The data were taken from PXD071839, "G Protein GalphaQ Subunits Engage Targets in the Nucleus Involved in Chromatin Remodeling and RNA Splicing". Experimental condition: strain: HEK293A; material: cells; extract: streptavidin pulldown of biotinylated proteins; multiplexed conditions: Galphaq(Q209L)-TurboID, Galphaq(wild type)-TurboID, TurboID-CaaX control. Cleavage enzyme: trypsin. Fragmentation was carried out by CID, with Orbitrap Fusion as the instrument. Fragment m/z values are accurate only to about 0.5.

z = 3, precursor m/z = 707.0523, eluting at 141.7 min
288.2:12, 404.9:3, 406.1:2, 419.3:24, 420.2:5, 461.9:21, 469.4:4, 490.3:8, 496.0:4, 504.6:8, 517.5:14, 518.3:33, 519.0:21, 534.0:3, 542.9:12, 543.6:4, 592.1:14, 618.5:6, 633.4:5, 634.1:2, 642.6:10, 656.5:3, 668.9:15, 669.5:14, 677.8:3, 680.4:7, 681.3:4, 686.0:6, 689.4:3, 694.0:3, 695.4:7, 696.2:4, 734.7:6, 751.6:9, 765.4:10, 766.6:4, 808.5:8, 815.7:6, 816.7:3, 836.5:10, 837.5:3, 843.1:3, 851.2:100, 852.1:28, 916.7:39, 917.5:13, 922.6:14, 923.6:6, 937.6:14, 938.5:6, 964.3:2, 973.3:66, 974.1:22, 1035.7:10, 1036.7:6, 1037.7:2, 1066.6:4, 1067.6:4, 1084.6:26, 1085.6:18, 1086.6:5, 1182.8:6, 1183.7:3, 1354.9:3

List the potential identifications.
(tmtpro)-LVYQNIFTAM(ox)QAMIR (prob. 99%)

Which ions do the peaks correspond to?
m/z 288.2: y2
m/z 419.3: y3
m/z 420.2: y3 iso1
m/z 461.9: b5 2+
m/z 469.4: y8 2+
m/z 490.3: y4
m/z 517.5: b2
m/z 518.3: b6 2+
m/z 542.9: y9 2+
m/z 592.1: b7 2+
m/z 618.5: y5
m/z 642.6: b8 2+
m/z 656.5: y11 2+
m/z 668.9: b9-H2O 2+
m/z 680.4: b3
m/z 751.6: b10 2+
m/z 765.4: y6
m/z 808.5: b4
m/z 815.7: b11 2+
m/z 836.5: y7
m/z 837.5: y7 iso1
m/z 851.2: b12 2+
m/z 916.7: b13 2+
m/z 922.6: b5
m/z 923.6: b5 iso1
m/z 937.6: y8
m/z 938.5: y8 iso1
m/z 973.3: b14 2+
m/z 1035.7: b6
m/z 1036.7: b6 iso1
m/z 1066.6: y9-H2O
m/z 1084.6: y9
m/z 1085.6: y9 iso1
m/z 1182.8: b7
m/z 1183.7: b7 iso1
m/z 1354.9: b9

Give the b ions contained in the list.
b2, b3, b4, b5, b6, b7, b8, b9, b10, b11, b12, b13 and b14.

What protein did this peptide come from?
Guanine nucleotide-binding protein subunit alpha-11 (GNA11, P29992), residues 78 to 92 (not unique: other genes encoding it, 2).

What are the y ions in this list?
y2, y3, y4, y5, y6, y7, y8, y9 and y11.

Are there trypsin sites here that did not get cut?
It has none.